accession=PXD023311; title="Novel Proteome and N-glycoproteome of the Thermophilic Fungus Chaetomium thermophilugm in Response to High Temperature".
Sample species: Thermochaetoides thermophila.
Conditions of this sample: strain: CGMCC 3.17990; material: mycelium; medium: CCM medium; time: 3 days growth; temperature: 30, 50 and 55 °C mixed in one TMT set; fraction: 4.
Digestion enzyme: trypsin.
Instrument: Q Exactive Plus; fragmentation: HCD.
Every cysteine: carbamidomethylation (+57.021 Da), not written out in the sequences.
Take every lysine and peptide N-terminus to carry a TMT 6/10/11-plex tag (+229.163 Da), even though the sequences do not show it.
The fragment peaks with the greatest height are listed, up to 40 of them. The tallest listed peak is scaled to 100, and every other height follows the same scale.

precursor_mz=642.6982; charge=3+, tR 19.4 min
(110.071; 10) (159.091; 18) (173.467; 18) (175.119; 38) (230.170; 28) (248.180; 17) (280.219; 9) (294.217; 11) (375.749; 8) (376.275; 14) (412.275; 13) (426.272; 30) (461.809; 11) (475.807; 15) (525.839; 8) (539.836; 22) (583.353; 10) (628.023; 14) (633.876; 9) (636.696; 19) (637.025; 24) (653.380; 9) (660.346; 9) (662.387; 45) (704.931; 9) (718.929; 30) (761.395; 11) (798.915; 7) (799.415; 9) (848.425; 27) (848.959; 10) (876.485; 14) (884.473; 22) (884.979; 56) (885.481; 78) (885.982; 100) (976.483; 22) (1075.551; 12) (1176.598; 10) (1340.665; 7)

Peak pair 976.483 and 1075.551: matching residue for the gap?
Between the peaks lies a gap of 99.068, matching valine (V), for which the residue mass is 99.068.

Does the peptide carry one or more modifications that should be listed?
No modifications to list.

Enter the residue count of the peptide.
12 residues long.

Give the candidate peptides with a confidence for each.
KYTVQSTGIWER 99%

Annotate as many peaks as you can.
175.119 -> y1 +R, 660.346 -> y5, 761.395 -> y6 +T, 848.425 -> y7 +S, 976.483 -> y8 +Q, 1075.551 -> y9 +V, 1176.598 -> y10 +T, 294.217 -> b1 2+ +K, 375.749 -> b2 2+ +Y, 426.272 -> b3 2+ +T, 475.807 -> b4 2+ +V, 539.836 -> b5 2+ +Q, 583.353 -> b6 2+ +S, 633.876 -> b7 2+ +T, 662.387 -> b8 2+ +G, 718.929 -> b9 2+ +I, 876.485 -> b11 2+ +WE, 653.380 -> b8-H2O 2+, 636.696 -> precursor-H2O 3+, 637.025 -> precursor-NH3 3+, 159.091 -> W immonium, 230.170 -> whole tag

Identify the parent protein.
NADH-ubiquinone oxidoreductase-like protein (CTHT_0063510, G0SEF0, Chaetomium thermophilum), residues 19 to 30.

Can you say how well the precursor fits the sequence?
Error in ppm: -2.5 (calculated m/z 642.6998).

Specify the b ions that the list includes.
b1, b2, b3, b4, b5, b6, b7, b8, b9 and b11.